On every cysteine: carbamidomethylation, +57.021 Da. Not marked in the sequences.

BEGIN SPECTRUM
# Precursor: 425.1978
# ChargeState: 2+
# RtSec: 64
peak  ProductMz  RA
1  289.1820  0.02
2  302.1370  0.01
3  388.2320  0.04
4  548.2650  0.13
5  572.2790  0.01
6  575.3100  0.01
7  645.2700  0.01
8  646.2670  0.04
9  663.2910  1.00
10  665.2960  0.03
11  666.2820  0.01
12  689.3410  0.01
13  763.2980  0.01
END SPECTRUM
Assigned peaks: y3 388.23; y4 548.27; y5 663.29; b3 302.14; y5-H2O 645.27; y5-NH3 646.27
Interpretation: SVDCVNR, probability 99%
Modifications: only the fixed ones; Chemical formula: C32H56N12O13S; Precursor error: -0.0 ppm; Explained intensity: 92%; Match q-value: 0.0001; Residues the ladder does not order: S1-V2, V5-R7

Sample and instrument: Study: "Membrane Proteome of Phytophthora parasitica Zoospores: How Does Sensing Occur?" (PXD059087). Organism(s): Phytophthora nicotianae. The digest was prepared with trypsin. Run on timsTOF Pro.